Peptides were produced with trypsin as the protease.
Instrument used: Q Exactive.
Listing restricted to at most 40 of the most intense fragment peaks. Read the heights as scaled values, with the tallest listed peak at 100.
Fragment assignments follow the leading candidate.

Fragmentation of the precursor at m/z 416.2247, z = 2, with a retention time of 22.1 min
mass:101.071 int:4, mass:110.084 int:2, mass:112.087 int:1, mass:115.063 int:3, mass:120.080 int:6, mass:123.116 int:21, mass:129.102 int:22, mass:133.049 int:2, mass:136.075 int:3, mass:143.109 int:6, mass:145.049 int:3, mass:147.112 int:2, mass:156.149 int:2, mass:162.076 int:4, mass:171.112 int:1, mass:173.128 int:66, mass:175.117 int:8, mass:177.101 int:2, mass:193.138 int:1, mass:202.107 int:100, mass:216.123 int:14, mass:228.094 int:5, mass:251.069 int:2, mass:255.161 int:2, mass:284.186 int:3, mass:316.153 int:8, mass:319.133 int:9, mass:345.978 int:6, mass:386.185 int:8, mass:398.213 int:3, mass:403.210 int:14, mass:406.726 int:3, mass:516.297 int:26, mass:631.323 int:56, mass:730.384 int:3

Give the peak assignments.
175.12,y1 +R
403.21,y3 +PM
516.30,y4 +L
631.32,y5 +D
730.38,y6 +V
316.15,b3 +TVD
386.19,y3-NH3
173.13,a2
112.09,immonium R-NH3

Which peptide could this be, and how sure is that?
- TVDLPMR [near certain, 99%]

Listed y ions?
y1, y3, y4, y5 and y6.

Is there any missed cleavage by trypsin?
No missed sites.

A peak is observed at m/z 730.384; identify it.
At m/z 730.384 the ion is y6, which denotes the last 6 residues (VDLPMR), charge 1+.

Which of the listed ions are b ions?
b3.